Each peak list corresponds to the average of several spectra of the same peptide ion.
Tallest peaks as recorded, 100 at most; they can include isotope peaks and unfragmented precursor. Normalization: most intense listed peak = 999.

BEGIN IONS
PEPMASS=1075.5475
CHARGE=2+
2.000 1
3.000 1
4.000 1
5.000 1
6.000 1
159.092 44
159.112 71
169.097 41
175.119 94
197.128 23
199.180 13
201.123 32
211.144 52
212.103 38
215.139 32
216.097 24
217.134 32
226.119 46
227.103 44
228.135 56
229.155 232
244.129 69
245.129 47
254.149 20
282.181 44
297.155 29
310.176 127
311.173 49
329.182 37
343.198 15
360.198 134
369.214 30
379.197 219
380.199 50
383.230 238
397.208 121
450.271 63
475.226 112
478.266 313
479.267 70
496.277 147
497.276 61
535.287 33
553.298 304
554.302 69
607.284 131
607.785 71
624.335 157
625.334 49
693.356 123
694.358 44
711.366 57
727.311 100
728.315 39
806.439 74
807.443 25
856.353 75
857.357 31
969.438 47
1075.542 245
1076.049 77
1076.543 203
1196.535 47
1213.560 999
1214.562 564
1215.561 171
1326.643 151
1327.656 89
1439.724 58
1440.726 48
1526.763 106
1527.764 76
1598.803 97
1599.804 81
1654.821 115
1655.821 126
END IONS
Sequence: Q(-17.03)VVSVGASLIPFLEHDDANR (0.99)
PTMs: cyclisation to pyroglutamate on Q1
Elemental formula: C95H148N26O31
Calculated mass: 2149.0804 Da
Matched intensity: 83%
Bond coverage: 14 of 19
From protein: DNA-directed RNA polymerase subunit beta (rpoB, P0A8V2)
Order not shown by the fragments: Q1-V3, P11-F12, H15-D16, A18-N19
Fragment assignments:
175.119  y(1)
201.123  internal SL
211.144  internal IP
216.097  internal GAS
217.134  internal PF-CO
226.119  internal SVG-H2O
228.135  internal VGA
244.129  internal SVG
245.129  internal PF
282.181  a(3)
310.176  b(3)
329.182  internal GASL
343.198  internal VSVG
360.198  y(3)
369.214  a(4)
379.197  b(4)-H2O
380.199  b(4)-H2O iso1
397.208  b(4)
475.226  y(4)
478.266  b(5)-H2O
479.267  b(5)-H2O iso1
496.277  b(5)
497.276  b(5) iso1
535.287  b(6)-H2O
553.298  b(6)
554.302  b(6) iso1
607.284  y(10)(2+)
607.785  y(10)(2+) iso1
624.335  b(7)
625.334  b(7) iso1
693.356  b(8)-H2O
694.358  b(8)-H2O iso1
711.366  b(8)
727.311  y(6)
728.315  y(6) iso1
806.439  b(9)-H2O
807.443  b(9)-H2O iso1
856.353  y(7)
857.357  y(7) iso1
969.438  y(8)
1075.542  p(2+)
1076.049  p(2+) iso1
1196.535  y(10)-NH3
1213.560  y(10)
1214.562  y(10) iso1
1215.561  y(10) iso2
1326.643  y(11)
1327.656  y(11) iso1
1439.724  y(12)
1440.726  y(12) iso1
1526.763  y(13)
1527.764  y(13) iso1
1654.821  y(15)
1655.821  y(15) iso1

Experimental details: Material from Escherichia coli was analysed. Ions fragmented via HCD.